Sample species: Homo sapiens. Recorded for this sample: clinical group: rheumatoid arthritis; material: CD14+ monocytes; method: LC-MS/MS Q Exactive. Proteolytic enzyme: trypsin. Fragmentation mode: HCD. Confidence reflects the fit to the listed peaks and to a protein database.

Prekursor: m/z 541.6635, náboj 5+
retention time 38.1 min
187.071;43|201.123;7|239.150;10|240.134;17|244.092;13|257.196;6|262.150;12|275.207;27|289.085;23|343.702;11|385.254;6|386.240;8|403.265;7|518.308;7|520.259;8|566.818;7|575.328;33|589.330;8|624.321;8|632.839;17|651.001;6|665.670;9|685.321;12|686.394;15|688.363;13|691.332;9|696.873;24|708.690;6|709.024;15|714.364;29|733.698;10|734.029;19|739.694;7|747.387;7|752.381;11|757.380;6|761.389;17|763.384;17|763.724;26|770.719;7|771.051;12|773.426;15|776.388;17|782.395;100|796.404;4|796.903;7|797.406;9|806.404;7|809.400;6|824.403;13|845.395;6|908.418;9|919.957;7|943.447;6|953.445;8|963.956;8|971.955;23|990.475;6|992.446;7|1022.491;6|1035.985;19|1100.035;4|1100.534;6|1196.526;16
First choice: (ac)-MDAGFFRGTSAEQDNRFSNKQKK, near certain
Formula: C115H178N36O38S
Theoretical neutral mass: 2703.2823 Da
Explained intensity: 53%
Backbone bonds with an ion: 12 of 22
Source protein: Serine/arginine repetitive matrix protein 1 (SRRM1, Q8IYB3)
Protein's organism: Homo sapiens
Ions assigned:
int(DA)	187.071
int(QD)	244.092
y2-H2O+	257.196
y2+	275.207
b2+	289.085
y3-H2O+	385.254
y3-NH3+	386.240
y3+	403.265
y8++	518.308
y9-NH3++	566.818
y9++	575.328
y10-NH3++	624.321
y10++	632.839
y11-NH3++	688.363
y11++	696.873
y18+++	714.364
y12-H2O++	752.381
y12++	761.389
y19+++	763.384
y19+++ M+1	763.724
y20+++	782.395
y13++	796.903
y13++ M+1	797.406